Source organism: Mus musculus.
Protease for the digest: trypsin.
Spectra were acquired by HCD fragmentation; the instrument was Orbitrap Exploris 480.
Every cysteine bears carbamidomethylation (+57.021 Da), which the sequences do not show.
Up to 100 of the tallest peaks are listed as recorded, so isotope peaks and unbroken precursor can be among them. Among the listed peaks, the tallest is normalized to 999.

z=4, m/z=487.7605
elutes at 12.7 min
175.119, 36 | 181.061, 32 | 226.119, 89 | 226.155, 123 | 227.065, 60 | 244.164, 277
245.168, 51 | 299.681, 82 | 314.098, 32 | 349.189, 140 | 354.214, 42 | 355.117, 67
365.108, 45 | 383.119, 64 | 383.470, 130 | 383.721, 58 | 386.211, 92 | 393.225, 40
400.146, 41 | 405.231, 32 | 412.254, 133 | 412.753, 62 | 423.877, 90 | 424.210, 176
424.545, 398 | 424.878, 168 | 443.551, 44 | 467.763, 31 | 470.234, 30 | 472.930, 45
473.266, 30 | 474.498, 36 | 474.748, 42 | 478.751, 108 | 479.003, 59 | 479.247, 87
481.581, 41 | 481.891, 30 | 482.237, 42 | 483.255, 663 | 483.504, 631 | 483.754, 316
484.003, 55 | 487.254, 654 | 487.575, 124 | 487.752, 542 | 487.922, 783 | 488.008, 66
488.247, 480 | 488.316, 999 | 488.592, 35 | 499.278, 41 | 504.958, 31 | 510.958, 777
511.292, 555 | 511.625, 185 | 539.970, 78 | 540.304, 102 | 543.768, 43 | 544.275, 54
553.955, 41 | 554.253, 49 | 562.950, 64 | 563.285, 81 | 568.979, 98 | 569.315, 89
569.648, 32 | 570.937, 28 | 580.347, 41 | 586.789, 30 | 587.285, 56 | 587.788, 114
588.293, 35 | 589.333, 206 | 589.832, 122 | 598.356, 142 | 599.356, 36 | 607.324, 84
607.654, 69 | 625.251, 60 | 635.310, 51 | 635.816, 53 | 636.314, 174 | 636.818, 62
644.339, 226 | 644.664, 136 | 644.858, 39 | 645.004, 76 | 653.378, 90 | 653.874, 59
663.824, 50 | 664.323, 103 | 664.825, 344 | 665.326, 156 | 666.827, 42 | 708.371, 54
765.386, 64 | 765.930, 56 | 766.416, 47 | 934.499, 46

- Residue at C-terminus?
  Lysine, written K.

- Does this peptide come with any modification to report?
  Modifications to report: none.

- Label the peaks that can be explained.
  244.164  y2+ +PK
598.356  y6+
299.681  y6++
412.254  y8++ +PK
589.333  y11++ +PQE
393.225  y11+++
653.378  y12++ +K
765.930  y14++ +PQ
510.958  y14+++
539.970  y15+++ +S
405.231  y15++++
568.979  y16+++ +S
607.324  y17+++ +D
226.155  y2-H2O+
580.347  y6-H2O+
467.763  y9-H2O++
644.858  y12-NH3++
227.065  b2-NH3+
314.098  b3-NH3+
400.146  b4-H2O+
625.251  b6-H2O+
554.253  b10-H2O++
666.827  b12-H2O++
483.255  precursor-H2O++++
483.504  precursor-NH3++++
226.119  int(PQ)
354.214  int(PQK)
708.371  int(PQKPQE)
245.168  y2+ M+1
412.753  y8++ M+1
483.754  precursor-NH3++++ M+1
484.003  precursor-NH3++++ M+2
511.292  y14+++ M+1
511.625  y14+++ M+2
540.304  y15+++ M+1
569.315  y16+++ M+1
569.648  y16+++ M+2
589.832  y11++ M+1
599.356  y6+ M+1
607.654  y17+++ M+1
653.874  y12++ M+1

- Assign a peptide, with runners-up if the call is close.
  QDSSPQKPQEPKPTGVPK, secure, 99%